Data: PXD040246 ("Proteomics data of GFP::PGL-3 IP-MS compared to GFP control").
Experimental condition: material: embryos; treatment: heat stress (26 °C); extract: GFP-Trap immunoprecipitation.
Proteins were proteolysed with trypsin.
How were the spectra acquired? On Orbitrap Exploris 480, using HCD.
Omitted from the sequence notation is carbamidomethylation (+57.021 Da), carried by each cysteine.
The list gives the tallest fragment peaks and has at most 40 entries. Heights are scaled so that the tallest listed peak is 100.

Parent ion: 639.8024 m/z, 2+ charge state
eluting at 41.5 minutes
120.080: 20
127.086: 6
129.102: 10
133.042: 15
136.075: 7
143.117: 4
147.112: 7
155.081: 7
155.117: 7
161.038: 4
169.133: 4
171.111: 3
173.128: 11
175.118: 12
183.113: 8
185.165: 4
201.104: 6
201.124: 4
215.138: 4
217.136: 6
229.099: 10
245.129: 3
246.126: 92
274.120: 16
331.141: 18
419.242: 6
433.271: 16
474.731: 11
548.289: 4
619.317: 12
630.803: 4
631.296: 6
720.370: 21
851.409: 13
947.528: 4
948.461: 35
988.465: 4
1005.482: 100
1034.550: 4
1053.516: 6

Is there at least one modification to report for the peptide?
Nope.

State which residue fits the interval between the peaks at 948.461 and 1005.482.
Taking the difference yields 57.021, in agreement with glycine (G), residue mass 57.021.

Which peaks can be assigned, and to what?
{"int(GP-CO)": 127.086, "a1": 133.042, "int(LG-CO)": 143.117, "int(GP)": 155.081, "int(LG)": 171.111, "y1": 175.118, "int(PM-CO)": 201.104, "int(IM-CO)": 217.136, "int(PM)": 229.099, "int(IM)": 245.129, "a2": 246.126, "b2": 274.120, "b3": 331.141, "y3": 419.242, "y8(2+)": 474.731, "y4": 548.289, "y5": 619.317, "parent-H2O(2+)": 630.803, "y6": 720.370, "y7": 851.409, "y8": 948.461, "y9-NH3": 988.465, "y9": 1005.482}

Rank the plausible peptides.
{"CLGPMTAEIMR": "almost certain"}